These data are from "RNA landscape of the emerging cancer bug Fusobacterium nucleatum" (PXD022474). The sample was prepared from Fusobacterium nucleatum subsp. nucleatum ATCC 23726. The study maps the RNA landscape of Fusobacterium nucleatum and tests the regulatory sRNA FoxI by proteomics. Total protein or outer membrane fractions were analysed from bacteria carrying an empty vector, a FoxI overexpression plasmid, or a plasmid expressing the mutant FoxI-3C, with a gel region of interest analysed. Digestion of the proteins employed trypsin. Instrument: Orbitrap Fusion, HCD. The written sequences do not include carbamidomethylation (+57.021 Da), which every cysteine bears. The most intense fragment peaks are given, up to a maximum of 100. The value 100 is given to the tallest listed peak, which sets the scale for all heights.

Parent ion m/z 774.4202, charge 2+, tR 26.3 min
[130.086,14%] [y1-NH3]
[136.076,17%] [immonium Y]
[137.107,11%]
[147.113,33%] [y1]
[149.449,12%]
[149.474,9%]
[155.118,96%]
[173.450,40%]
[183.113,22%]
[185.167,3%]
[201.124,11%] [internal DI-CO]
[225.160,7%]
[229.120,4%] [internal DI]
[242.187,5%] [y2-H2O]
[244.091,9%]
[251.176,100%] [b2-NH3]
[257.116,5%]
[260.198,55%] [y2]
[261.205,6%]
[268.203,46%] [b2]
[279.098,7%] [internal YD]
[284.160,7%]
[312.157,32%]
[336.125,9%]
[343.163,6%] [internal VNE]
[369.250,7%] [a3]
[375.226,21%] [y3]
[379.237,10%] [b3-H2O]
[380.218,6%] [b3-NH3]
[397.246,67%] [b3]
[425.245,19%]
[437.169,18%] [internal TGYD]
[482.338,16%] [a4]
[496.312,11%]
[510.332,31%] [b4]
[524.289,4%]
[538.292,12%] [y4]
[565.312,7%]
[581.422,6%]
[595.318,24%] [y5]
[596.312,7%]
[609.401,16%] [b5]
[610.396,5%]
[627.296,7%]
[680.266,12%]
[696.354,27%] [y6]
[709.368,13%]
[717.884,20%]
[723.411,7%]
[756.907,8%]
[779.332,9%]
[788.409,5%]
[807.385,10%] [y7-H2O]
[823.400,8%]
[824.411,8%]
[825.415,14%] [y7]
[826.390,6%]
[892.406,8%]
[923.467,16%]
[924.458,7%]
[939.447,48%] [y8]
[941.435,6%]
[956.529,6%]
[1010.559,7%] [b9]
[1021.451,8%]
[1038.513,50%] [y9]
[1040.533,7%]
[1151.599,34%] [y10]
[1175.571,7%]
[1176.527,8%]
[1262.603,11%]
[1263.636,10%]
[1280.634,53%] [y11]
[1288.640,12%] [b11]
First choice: (+26)-IKEIVNETGYDIK
ID confidence: 0.85
Runners-up: none of these, probability 0.15
Modifications: an acetaldehyde adduct on the N-terminus
Calculated monoisotopic mass: 1546.8243 Da
Precursor error: +1.0 ppm
Share of listed intensity explained: 60%
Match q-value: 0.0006
Protein match: UDP-4-keto-6-deoxy-N-acetylglucosamine 4-aminotransferase (pseC, D5RFF7)
Location: 139-151
Protein's organism: Fusobacterium nucleatum
Neutral mass: 1546.826 Da
Order taken from the database: I1-K2